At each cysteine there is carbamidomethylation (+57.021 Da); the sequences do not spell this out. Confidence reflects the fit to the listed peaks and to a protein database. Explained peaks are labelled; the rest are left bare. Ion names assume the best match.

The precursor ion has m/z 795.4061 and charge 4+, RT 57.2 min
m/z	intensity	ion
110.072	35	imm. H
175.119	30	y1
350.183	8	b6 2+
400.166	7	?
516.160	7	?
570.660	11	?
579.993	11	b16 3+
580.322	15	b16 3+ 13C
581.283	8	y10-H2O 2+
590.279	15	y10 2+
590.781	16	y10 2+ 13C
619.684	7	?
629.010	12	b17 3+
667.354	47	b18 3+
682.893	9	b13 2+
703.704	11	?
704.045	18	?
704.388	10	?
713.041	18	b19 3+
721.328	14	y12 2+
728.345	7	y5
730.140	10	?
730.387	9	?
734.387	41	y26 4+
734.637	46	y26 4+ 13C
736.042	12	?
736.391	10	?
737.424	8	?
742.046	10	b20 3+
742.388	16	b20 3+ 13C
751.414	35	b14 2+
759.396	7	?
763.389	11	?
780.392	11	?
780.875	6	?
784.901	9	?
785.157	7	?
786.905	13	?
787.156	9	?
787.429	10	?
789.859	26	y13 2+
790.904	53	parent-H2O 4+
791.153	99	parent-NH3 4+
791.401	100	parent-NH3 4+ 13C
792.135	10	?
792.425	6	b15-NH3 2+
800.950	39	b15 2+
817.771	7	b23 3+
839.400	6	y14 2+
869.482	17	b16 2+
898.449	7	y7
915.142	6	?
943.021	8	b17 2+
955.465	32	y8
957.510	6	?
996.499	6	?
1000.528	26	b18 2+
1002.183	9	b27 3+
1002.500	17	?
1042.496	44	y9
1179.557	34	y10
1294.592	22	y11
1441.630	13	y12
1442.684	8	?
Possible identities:
#1 EDAARRPLLAVATHVHFDHSGGLYQFDR, 90%
Mods: none
Chemical formula: C141H212N44O41
Monoisotopic mass: 3177.5857 Da
Share of listed intensity explained: 79%
Bonds covered: 13 of 27
Protein: Acyl-coenzyme A thioesterase MBLAC2 (MBLAC2, Q68D91)
Protein positions: 70-97
Observed mass: 3177.595 Da

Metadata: This sample is of Homo sapiens origin. Peptides were produced with trypsin as the protease. How were the ions fragmented? By HCD.